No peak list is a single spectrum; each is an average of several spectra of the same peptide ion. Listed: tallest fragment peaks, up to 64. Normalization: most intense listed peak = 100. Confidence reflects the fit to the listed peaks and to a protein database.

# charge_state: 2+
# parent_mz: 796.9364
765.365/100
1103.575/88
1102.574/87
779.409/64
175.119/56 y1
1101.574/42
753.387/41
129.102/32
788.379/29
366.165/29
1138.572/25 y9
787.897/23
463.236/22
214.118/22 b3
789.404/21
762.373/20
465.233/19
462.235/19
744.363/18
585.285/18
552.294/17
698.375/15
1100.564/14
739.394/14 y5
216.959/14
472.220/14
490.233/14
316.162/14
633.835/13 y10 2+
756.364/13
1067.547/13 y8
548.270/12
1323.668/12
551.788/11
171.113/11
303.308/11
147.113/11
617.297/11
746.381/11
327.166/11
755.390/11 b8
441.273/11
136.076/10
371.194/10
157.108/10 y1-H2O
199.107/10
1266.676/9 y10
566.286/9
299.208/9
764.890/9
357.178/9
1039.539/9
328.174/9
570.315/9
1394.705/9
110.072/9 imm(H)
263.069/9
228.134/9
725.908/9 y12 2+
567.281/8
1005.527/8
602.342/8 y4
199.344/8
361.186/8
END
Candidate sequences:
* AAALKADNVHWIQR (secure)
Modifications: none; Molecular formula: C71H113N23O19; Calculated monoisotopic mass: 1591.8583 Da; Bonds covered: 9 of 13

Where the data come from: The sample is from Escherichia coli. Precursors were fragmented using HCD.